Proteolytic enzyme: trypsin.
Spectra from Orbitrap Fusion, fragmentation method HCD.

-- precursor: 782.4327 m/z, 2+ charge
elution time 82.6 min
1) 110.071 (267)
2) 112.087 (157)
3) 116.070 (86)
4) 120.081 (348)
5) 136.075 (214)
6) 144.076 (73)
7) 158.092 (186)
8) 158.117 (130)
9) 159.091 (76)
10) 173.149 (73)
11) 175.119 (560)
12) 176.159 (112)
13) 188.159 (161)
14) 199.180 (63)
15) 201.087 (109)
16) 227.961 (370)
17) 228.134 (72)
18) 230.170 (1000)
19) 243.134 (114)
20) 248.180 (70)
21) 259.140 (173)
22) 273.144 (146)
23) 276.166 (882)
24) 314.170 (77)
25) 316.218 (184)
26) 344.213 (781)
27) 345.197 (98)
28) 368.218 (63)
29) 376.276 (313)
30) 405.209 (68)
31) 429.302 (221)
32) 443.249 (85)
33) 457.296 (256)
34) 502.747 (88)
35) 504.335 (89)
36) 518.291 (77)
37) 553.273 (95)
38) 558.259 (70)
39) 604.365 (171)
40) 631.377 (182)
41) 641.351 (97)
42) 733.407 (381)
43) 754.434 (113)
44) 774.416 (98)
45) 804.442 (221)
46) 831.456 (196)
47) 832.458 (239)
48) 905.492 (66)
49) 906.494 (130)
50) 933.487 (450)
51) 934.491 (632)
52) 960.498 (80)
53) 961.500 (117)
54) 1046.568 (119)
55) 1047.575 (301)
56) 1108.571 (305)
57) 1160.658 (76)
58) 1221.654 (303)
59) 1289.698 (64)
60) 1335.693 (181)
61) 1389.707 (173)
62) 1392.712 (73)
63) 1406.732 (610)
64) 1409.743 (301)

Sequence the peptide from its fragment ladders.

Precursor neutral mass is 1562.851 Da (m/z 782.4327, charge state 2+).

We read the y series from the C-terminus, starting from water plus a proton (19.018):
y1 175.119: +156.101 = R
y2 276.166: +101.047 = T
y3 405.209: +129.043 = E
y4 518.291: +113.082 = L/I
y5 631.377: +113.086 = L/I
y7 831.456: +200.079 = possibly A + E
y8 960.498: +129.042 = E
Last y ion to MH+: 603.36 = a gap, left open

In the b series, reading runs from the N-terminus and begins at a proton (1.007):
b1 344.213: +343.206 = N with the terminal +229.16
b2 457.296: +113.083 = L/I
b3 604.365: +147.069 = F
b4 733.407: +129.042 = E
b5 804.442: +71.035 = A
b6 933.487: +129.045 = E
b7 1046.568: +113.081 = L/I

So the match is [+229.1629]-NIFEAELLETR, and its mass works out to 1562.851 Da. The masses do not tell L from I, so that choice is not read from the ladders.

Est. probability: 99%
Labelled peaks:
230.170,tag ion
276.166,y2
344.213,b1
175.119,y1
933.487,b6
733.407,b4
120.081,immonium F
457.296,b2
429.302,a2
804.442,b5
831.456,y7
158.092,y1-NH3
316.218,a1
631.377,y5
259.140,y2-NH3
604.365,b3
112.087,immonium R-NH3
1046.568,b7
243.134,internal EL
201.087,internal EA
960.498,y8
518.291,y4
314.170,internal AEL
405.209,y3
905.492,a6